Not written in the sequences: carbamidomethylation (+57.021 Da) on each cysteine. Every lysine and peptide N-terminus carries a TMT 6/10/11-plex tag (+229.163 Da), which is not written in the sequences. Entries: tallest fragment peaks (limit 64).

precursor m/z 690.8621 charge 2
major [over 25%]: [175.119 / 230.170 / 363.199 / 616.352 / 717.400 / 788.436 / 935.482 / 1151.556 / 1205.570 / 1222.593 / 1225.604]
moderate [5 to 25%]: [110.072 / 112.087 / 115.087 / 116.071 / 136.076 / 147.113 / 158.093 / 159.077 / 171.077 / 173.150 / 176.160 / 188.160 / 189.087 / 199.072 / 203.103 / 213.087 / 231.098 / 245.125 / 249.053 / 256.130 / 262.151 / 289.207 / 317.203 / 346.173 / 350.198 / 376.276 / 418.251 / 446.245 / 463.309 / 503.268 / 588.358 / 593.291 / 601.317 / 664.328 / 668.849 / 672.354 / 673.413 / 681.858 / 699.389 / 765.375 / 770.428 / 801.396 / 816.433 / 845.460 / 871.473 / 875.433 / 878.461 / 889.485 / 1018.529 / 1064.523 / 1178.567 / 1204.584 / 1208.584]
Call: SEGLTATETSR
Match probability: 99%
Other candidates: n/a
Molecular formula: C53[13C]4H98N15[15N]O23
Theoretical neutral mass: 1379.7095 Da
Precursor neutral mass: 1379.710 Da
Stretches of unproven order: none
What each peak is:
ion	m/z
intact tag	230.17
y1	175.12
y9	935.48
b5	717.40
b4	616.35
b6	788.44
y3	363.20
y1-NH3	158.09
b3	503.27
p-H2O++	681.86
b1	317.20
b2	446.25
b7	889.49
y10	1064.52
y2-NH3	245.13
y7	765.38
a4	588.36
b8	1018.53
b5-H2O	699.39
immonium R-NH3	112.09
a2	418.25
b7-H2O	871.47
y2	262.15
y3-NH3	346.17
a1	289.21
y6	664.33
int(TE)	231.10
int(TE-H2O)	213.09
y5	593.29
int(TS)	189.09
int(TS-H2O)	171.08
y8	878.46
int(TE-CO)	203.10
b6-H2O	770.43

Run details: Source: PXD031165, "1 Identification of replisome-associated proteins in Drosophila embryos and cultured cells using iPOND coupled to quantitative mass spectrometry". Biological source: Drosophila melanogaster. EdU pulse (about 10 min) or thymidine chase (30 min), formaldehyde fixation, click biotinylation, streptavidin capture; trypsin digestion, TMT10plex labelling, MudPIT LC-MS/MS on Exploris 480 (embryos) or Q Exactive HF (S2 cells), Proteome Discoverer search results. Sample conditions: extract: iPOND streptavidin pull-down of EdU-labelled nascent chromatin; multiplexed conditions: EdU pulse and thymidine chase replicates. The proteins underwent trypsin digestion. Fragmentation = HCD.